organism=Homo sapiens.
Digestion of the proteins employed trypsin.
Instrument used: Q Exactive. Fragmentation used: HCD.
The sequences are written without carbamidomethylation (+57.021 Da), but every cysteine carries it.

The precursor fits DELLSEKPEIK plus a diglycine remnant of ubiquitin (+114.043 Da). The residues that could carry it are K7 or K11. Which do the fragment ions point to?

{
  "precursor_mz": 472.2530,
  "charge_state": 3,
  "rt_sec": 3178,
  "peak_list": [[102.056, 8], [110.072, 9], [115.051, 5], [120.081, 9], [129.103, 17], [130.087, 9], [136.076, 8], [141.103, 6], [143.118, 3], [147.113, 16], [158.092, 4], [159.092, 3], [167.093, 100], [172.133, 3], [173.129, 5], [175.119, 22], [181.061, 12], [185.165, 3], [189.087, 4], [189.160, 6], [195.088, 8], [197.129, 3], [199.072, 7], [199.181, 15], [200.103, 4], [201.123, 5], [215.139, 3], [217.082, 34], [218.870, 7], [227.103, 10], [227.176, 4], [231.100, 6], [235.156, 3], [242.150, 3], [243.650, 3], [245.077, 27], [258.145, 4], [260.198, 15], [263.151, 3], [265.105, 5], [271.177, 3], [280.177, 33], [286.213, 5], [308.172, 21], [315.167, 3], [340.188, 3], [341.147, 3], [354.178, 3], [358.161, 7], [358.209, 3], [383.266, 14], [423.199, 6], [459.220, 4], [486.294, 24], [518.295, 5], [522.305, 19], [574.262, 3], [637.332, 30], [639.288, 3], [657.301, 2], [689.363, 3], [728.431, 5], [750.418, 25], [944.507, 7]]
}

The site of modification is K7; the peptide is DELLSEK[GG]PEIK. There is a fit between y1+ at 147.113, y2+ at 260.198 and y4+ at 486.294 and K7, and none between y1+ at 147.113, y2+ at 260.198 and y4+ at 486.294 and K11.

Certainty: 99%
Peaks accounted for: 147.113 y1+; 260.198 y2+; 486.294 y4+; 243.650 y4++; 728.431 y5+; 944.507 y7+; 245.077 b2+; 358.161 b3+; 129.103 y1-H2O+; 130.087 y1-NH3+; 217.082 a2+; 340.188 int(PEI); 459.220 int(SEK[GG]); 102.056 E immonium